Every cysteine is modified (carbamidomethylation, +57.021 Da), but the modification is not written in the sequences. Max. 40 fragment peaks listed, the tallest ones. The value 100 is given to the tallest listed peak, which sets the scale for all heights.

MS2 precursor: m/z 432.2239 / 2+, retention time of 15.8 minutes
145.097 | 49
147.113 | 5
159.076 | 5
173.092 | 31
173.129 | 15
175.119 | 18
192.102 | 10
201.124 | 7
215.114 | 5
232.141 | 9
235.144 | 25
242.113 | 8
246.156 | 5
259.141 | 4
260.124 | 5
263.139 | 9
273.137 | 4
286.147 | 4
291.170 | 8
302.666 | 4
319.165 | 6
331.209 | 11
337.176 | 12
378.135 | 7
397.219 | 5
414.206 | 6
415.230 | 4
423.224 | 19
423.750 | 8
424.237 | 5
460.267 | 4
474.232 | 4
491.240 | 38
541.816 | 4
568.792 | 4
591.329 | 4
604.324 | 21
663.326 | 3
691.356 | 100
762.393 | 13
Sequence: TASLCVGR (prob. 99%)
Modifications: only the fixed ones; Calculated monoisotopic mass: 862.4331 Da; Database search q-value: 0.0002; Source protein: C3H1-type domain-containing protein (TGME49_212220, A0A125YVV8); Position in protein: 362-369; Residues whose order the peaks leave open: none
Identified fragments: y1+ 175.119, y2+ 232.141, y3+ 331.209, y4+ 491.240, y5+ 604.324, y5++ 302.666, y6+ 691.356, y7+ 762.393, b2+ 173.092, b3+ 260.124, y2-NH3+ 215.114, y6-H2O++ 337.176, b3-H2O+ 242.113, a2+ 145.097, int(AS) 159.076, int(SL-CO) 173.129, int(SL) 201.124

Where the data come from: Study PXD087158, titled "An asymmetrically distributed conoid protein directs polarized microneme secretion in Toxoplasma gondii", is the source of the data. Sample organism: Toxoplasma gondii ME49. Proximity-labelling proteomics in Toxoplasma gondii to map protein neighbourhoods of the inner conoid. CF5-TurboID samples were compared with cytosolic TurboID controls, and N- and C-terminal ICAT TurboID fusions were compared with matching controls, with two to three biological replicates each. Digestion was done with trypsin.